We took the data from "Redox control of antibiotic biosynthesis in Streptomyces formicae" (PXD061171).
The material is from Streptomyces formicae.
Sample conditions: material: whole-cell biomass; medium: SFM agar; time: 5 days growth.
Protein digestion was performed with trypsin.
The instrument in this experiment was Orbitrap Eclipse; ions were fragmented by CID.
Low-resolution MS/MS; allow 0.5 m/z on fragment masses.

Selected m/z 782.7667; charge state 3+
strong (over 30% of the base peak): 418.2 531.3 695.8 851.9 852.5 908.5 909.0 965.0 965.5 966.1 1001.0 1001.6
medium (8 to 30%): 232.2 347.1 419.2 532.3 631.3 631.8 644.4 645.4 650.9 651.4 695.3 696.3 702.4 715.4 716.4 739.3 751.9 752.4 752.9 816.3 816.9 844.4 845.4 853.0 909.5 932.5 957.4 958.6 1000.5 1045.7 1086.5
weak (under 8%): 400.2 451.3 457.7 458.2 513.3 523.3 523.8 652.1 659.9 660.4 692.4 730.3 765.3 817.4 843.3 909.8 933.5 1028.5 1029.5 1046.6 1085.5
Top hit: (+304.21)-VGQITEIDTGAIEALLADGR
Confidence: high
Formula: C95[13C]7H173N25[15N]2O35; Monoisotopic mass: 2345.2763 Da; Matched intensity: 59%; Backbone bonds with an ion: 14 of 19; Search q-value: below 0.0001; Species: Streptomyces formicae
Fragment assignments:
y2	232.2
y3	347.1
y4-H2O	400.2
y4	418.2
y4 13C	419.2
y5-H2O	513.3
y5	531.3
y5 13C	532.3
b9++	631.3
y6	644.4
b10-H2O++	650.9
y13++	651.4
b10++	659.9
b11++	695.8
b4	702.4
y7	715.4
b12++	752.4
b13++	816.9
y8	844.4
y8 13C	845.4
b14++	851.9
b15++	909.0
b6	932.5
b6 13C	933.5
y9	957.4
b16++	965.5
b17++	1001.0
b7	1045.7
y11	1085.5
b19++	1086.5